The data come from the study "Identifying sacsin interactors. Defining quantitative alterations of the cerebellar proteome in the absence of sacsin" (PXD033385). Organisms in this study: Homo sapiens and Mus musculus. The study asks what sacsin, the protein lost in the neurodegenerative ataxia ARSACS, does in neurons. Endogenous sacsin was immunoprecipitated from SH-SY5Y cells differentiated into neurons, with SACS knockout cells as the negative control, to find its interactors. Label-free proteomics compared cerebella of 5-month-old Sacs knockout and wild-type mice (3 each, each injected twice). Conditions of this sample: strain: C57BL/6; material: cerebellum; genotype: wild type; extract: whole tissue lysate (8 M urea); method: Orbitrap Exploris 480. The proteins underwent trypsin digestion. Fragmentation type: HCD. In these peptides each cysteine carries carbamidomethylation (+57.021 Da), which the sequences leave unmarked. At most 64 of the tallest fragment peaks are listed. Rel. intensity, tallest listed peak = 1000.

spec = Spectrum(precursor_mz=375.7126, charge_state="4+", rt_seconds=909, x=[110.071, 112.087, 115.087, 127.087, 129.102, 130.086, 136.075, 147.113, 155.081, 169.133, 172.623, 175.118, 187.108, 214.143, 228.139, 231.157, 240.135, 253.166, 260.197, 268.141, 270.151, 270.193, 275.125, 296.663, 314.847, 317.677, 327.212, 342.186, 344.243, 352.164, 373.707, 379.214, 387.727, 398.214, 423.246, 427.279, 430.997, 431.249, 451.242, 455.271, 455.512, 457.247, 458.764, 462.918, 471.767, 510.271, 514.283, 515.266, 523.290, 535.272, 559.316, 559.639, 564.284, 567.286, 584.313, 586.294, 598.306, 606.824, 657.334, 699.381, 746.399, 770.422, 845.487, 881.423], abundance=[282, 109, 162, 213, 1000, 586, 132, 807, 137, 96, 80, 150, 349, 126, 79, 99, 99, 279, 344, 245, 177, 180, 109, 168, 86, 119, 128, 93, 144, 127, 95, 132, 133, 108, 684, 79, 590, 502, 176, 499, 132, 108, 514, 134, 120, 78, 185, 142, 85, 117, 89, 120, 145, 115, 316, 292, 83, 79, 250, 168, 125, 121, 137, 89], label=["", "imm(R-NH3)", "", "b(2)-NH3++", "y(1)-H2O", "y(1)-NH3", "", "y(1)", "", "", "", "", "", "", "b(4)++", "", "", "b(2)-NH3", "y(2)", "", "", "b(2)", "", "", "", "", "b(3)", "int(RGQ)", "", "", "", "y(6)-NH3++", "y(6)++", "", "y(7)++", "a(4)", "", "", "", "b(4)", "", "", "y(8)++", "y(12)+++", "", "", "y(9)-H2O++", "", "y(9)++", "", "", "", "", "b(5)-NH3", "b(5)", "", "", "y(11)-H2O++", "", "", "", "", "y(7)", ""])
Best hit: LRGQEAAQRTELK
Match confidence: confident, 99%
Mods: none | Matched intensity: 51% | Cleavages seen: 9 of 12 | Protein match: Nuclear mitotic apparatus protein 1 (Numa1, E9Q7G0) | Precursor neutral mass: 1498.821 Da